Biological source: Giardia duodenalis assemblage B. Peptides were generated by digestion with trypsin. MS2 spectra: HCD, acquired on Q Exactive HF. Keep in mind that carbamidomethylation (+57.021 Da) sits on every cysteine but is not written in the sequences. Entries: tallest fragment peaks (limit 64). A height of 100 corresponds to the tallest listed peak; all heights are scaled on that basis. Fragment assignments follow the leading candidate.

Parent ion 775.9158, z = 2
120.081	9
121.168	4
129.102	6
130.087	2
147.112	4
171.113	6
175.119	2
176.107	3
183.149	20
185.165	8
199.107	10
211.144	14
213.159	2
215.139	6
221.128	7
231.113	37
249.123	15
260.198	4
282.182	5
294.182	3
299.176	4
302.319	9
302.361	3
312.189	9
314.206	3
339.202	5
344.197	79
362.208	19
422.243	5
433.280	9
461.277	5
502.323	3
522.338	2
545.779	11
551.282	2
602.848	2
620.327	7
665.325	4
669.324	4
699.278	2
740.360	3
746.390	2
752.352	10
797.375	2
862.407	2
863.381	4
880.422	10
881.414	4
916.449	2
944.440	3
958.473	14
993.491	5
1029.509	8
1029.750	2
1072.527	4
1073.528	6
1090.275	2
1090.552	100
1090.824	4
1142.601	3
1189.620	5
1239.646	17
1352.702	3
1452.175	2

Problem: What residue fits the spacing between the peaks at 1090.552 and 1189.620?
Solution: The spacing of 99.068 matches valine (V), whose residue mass is 99.068.

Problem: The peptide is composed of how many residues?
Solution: The peptide is 14 residues long.

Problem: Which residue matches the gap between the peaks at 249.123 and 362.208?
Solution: The interval measures 113.085 and matches leucine or isoleucine (L/I), residue mass 113.084.

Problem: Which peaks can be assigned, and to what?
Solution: y10 at 1090.552, b3-H2O at 344.197, b2-H2O at 231.113, PI-CO internal at 183.149, b3 at 362.208, b12-H2O at 1239.646, b2 at 249.123, PI internal at 211.144, y10^2 at 545.779, y8 at 880.422, y7 at 752.352, a4 at 433.280, F immonium at 120.081, LV-CO internal at 185.165, a2 at 221.128, TL internal at 215.139, y10-NH3 at 1073.528, y1-H2O at 129.102, PIQ internal at 339.202, y11 at 1189.620, y9 at 993.491, y4 at 422.243, b4 at 461.277, y1 at 147.112, PIQSNE internal at 669.324, y8-NH3 at 863.381, y6 at 665.325, y2 at 294.182, TLV internal at 314.206, y5 at 551.282, y1-NH3 at 130.087, LV internal at 213.159, y8-H2O at 862.407

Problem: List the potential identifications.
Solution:
  FTLVPIQSNEAGFK - confident
Likely co-fragmented peptide: TPLPLAPDEDLELK/2 at m/z 775.92, with b2 at 199.107, y2 at 260.198, b3 at 312.189, y4 at 502.323, y6 at 746.390, y8 at 958.473, y9 at 1029.509, y10 at 1142.601